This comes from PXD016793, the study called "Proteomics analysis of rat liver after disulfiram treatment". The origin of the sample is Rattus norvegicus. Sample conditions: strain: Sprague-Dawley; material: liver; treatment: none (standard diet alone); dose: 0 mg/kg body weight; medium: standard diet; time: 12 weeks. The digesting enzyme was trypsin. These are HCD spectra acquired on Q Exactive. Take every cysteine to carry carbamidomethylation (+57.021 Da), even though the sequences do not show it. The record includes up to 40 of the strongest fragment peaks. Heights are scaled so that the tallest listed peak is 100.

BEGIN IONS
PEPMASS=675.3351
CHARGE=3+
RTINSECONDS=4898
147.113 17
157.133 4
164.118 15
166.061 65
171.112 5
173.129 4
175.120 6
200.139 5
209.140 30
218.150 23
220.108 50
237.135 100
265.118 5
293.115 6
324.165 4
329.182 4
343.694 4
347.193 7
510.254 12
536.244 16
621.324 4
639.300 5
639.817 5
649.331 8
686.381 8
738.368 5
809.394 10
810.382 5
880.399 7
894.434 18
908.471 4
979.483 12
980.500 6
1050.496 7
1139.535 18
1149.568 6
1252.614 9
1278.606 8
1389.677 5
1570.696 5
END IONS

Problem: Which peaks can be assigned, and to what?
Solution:
ion	m/z
y1	147.113
y2	218.150
y3	347.193
y4	510.254
y5	639.300
y6	738.368
y7	809.394
y8	908.471
y10	1139.535
y11	1252.614
y12	1389.677
y16^2+	894.434
b2	237.135
b5	536.244
y2-H2O	200.139
y3-H2O	329.182
a2	209.140
int. AV	171.112
int. EY-CO	265.118
int. EY	293.115
int. SVH	324.165
int. PN[Deamidated]SVHI	649.331

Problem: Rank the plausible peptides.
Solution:
#1 VHPN[Deamidated]SVHICAVAVEYEAK	probable

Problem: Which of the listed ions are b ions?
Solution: b2 and b5.

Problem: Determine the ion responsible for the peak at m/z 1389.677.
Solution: m/z 1389.677, ion y12, the last 12 residues (HICAVAVEYEAK), charge 1+.

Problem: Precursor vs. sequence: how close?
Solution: That is an error of +0.1 ppm, since the calculated m/z is 675.3350.

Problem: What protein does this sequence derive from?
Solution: NADPH--cytochrome P450 reductase (Por, P00388), residues 464 to 481.